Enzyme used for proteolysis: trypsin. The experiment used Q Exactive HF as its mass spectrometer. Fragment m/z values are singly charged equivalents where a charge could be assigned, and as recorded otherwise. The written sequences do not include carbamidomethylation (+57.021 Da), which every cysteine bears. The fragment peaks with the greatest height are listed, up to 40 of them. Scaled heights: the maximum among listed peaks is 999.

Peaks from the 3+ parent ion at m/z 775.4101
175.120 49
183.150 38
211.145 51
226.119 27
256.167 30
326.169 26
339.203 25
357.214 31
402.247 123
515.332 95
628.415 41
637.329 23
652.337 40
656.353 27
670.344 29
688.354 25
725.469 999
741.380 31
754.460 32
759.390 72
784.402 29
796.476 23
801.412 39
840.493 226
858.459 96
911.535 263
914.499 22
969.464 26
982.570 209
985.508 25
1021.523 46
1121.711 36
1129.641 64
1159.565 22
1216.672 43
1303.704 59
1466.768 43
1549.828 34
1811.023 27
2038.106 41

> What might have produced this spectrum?
AALTTTEAVYSSFAADPLIGGLR, 99%

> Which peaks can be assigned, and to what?
- y7, 725.469
- y9, 911.535
- y8, 840.493
- y10, 982.570
- y4, 402.247
- b9, 858.459
- y5, 515.332
- b8, 759.390
- y11, 1129.641
- y13, 1303.704
- int(PL), 211.145
- y1, 175.120
- b10, 1021.523
- y12, 1216.672
- y14, 1466.768
- y6, 628.415
- int(PL-CO), 183.150
- b8-H2O, 741.380
- b4, 357.214
- b3, 256.167
- b7-H2O, 670.344
- int(DPL), 326.169
- b4-H2O, 339.203
- b7, 688.354

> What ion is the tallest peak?
mz=725.469; ion=y7; description=the last 7 residues (PLIGGLR), charge 1+